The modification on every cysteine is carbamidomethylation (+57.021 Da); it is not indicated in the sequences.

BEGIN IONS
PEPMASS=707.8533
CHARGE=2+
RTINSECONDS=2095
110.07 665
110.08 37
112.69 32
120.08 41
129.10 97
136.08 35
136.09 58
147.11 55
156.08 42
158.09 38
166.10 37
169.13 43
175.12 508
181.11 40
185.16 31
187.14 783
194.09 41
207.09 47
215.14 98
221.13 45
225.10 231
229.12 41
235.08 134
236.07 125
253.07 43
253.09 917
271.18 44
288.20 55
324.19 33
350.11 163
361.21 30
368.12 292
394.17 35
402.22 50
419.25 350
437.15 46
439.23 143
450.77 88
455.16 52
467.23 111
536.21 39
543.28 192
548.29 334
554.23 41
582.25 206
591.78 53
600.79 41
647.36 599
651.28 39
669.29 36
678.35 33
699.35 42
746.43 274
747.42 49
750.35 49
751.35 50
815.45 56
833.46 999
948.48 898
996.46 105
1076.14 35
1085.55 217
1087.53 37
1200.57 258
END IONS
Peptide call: TLDHDSVVEMIR (99%)
Modifications: none | Theoretical neutral mass: 1413.6922 Da | Intensity explained: 84% | Bond coverage: 10 of 11 | Residues the ladder does not order: T1-L2
Ions assigned:
H immonium 110.07
y1-NH3 158.09
y1 175.12
a2 187.14
b2 215.14
DH-CO internal 225.10
LD internal 229.12
DH internal 253.09
y2-NH3 271.18
y2 288.20
DHD internal 368.12
y3-NH3 402.22
y3 419.25
a4 439.23
DHDS internal 455.16
b4 467.23
y9(2+) 543.28
y4 548.29
b5 582.25
y10-H2O(2+) 591.78
y10(2+) 600.79
y5 647.36
b6-H2O 651.28
b6 669.29
prec-NH3(2+) 699.35
y6 746.43
b7-H2O 750.35
y7-H2O 815.45
y7 833.46
y8 948.48
b9 996.46
y9 1085.55
y10 1200.57

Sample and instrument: Material from Homo sapiens was analysed. Fragmentation used: HCD.